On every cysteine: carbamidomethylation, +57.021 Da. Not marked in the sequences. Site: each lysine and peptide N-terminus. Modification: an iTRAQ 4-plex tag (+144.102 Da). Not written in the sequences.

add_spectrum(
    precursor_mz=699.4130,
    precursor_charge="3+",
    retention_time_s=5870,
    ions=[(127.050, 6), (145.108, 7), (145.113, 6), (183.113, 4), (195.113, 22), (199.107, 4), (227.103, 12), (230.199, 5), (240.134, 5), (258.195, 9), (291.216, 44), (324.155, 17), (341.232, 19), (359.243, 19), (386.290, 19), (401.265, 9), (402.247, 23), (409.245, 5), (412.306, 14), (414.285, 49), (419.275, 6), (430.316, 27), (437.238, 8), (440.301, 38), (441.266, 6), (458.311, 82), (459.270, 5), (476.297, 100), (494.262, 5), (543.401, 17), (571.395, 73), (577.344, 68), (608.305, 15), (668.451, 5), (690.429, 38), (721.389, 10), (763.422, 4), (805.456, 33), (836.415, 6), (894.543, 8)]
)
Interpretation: LTVLPPELGNLDLTGQK, 99%
PTMs: only the fixed ones
Chemical formula: C89[13C]6H162N22[15N]2O28
Precursor mass error: +1.9 ppm
Matched intensity: 84%
Cleavages seen: 12 of 16
Source protein: Ras suppressor protein 1 (RSU1, Q15404)
Matched peaks:
m/z 195.113: PP internal
m/z 199.107: PE-CO internal
m/z 227.103: PE internal
m/z 230.199: a1
m/z 258.195: b1
m/z 291.216: y1
m/z 324.155: PPE internal
m/z 341.232: b2-H2O
m/z 359.243: b2
m/z 401.265: y2-H2O
m/z 402.247: y2-NH3
m/z 419.275: y2
m/z 430.316: a3
m/z 437.238: LPPE internal
m/z 440.301: b3-H2O
m/z 458.311: b3
m/z 459.270: y3-NH3
m/z 476.297: y3
m/z 494.262: PPELG internal
m/z 543.401: a4
m/z 571.395: b4
m/z 577.344: y4
m/z 608.305: PPELGN internal
m/z 668.451: b5
m/z 690.429: y5
m/z 763.422: y13^2+
m/z 805.456: y6
m/z 894.543: b7

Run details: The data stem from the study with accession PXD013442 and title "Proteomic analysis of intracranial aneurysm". Sample: Homo sapiens. Recorded for this sample: material: brain vessel tissue; groups in itraq mix: control and three intracranial aneurysm subgroups (pooled). Digestion enzyme: trypsin. Run on LTQ Orbitrap, fragmented with HCD.